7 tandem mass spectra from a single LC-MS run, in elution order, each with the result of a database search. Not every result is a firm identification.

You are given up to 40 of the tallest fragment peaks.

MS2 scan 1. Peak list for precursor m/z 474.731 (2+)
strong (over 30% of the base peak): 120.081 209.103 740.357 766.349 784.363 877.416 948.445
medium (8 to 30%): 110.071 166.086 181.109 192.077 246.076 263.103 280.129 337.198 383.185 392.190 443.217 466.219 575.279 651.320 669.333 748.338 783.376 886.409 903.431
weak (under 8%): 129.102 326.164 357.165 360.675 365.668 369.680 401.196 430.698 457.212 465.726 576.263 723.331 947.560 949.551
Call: AHKSSGTNF (high, 99%)
Matched intensity: 55%
Assigned peaks: 110.07 [H immonium], 120.08 [F immonium], 166.09 [y1], 181.11 [a2], 209.10 [b2], 263.10 [y2-NH3], 280.13 [y2], 326.16 [b7-H2O^2], 337.20 [b3], 383.19 [b8-H2O^2], 392.19 [b8^2], 430.70 [y8-NH3^2], 465.73 [precursor-H2O^2], 466.22 [precursor-NH3^2], 651.32 [b7-H2O], 669.33 [b7], 723.33 [y7-NH3], 740.36 [y7], 766.35 [b8-NH3], 783.38 [b8], 877.42 [y8]

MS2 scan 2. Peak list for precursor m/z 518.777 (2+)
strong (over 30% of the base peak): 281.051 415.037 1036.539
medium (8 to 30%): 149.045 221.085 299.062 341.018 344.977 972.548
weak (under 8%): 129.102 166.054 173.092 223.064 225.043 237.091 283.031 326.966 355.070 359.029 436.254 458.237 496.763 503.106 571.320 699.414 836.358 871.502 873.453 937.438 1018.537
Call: TRAELKTAM[Oxidation] (fairly high, 90%)
Matched intensity: 4%
Assigned peaks: 166.05 [y1], 173.09 [y2-CH4SO], 237.09 [y2], 436.25 [b8^2], 458.24 [b4], 571.32 [b5], 699.41 [b6], 871.50 [b8]

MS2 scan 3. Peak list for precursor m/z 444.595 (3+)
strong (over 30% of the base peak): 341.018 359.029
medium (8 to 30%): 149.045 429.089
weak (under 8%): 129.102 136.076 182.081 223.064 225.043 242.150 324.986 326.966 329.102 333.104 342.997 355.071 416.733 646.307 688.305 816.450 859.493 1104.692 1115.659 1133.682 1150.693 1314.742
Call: KKKDPNKPLTY (fairly high, 90%)
Matched intensity: 6%
Assigned peaks: 129.10 [b2^2], 136.08 [Y immonium], 182.08 [y1], 242.15 [b4-NH3^2], 416.73 [y7^2], 1133.68 [b10-NH3], 1150.69 [b10]

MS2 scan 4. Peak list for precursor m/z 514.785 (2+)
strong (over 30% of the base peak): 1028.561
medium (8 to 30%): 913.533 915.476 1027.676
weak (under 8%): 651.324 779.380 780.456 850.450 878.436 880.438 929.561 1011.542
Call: DRNLRNQL (low, 60%); or none of these (low, 40%)
Assigned peaks: 880.44 [b7-NH3], 913.53 [y7], 1028.56 [precursor]

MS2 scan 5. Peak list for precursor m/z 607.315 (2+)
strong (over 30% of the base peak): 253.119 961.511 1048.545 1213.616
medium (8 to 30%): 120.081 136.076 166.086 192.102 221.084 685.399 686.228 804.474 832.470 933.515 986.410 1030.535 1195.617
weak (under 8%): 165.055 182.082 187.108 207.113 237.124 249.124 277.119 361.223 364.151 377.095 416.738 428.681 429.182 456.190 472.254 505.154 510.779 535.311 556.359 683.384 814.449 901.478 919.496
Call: RKVATEFESF (high, 99%)
Matched intensity: 72%
Assigned peaks: 120.08 [F immonium], 166.09 [y1], 249.12 [int. EF-CO], 253.12 [y2], 277.12 [int. EF], 364.15 [y3-H2O], 416.74 [b7^2], 472.25 [b8-H2O^2], 556.36 [b5], 685.40 [b6], 804.47 [a7], 832.47 [b7], 933.52 [a8], 961.51 [b8], 1030.54 [b9-H2O], 1048.55 [b9], 1213.62 [precursor]

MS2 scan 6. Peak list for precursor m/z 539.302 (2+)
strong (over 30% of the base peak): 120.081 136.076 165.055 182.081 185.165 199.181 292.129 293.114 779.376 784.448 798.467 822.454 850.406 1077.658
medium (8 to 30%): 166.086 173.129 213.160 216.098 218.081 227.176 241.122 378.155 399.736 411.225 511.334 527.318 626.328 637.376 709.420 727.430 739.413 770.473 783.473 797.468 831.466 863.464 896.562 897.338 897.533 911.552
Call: VLLNSLQQY (fairly high, 90%)
Matched intensity: 23%
Assigned peaks: 136.08 [Y immonium], 182.08 [y1], 185.17 [a2], 213.16 [b2], 292.13 [y2-H2O], 293.11 [y2-NH3], 527.32 [b5]

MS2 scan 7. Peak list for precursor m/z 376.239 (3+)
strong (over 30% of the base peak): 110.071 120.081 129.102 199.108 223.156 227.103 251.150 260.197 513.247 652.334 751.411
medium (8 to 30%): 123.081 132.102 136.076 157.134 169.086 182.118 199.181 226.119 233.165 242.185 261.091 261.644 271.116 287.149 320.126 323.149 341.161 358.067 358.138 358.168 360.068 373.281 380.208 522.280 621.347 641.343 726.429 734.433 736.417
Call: HLFDKIIKI (high, 99%)
Matched intensity: 38%
Assigned peaks: 110.07 [H immonium], 120.08 [F immonium], 132.10 [y1], 223.16 [a2], 242.19 [y2-H2O], 251.15 [b2], 260.20 [y2], 373.28 [y3], 380.21 [b3-H2O], 513.25 [b4], 641.34 [b5], 736.42 [b6-H2O]

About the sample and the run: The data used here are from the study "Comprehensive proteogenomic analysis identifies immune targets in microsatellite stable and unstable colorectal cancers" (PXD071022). Species: Homo sapiens. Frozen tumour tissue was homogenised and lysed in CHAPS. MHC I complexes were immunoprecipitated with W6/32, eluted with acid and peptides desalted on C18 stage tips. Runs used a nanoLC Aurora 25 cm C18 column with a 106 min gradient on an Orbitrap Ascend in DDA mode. Conditions of this sample: material: primary tumor tissue (colon); clinical group: colorectal adenocarcinoma; extract: HLA class I peptides (W6/32 immunoprecipitation). These are peptides measured without any protease digest. The experiment used Orbitrap Ascend as its mass spectrometer.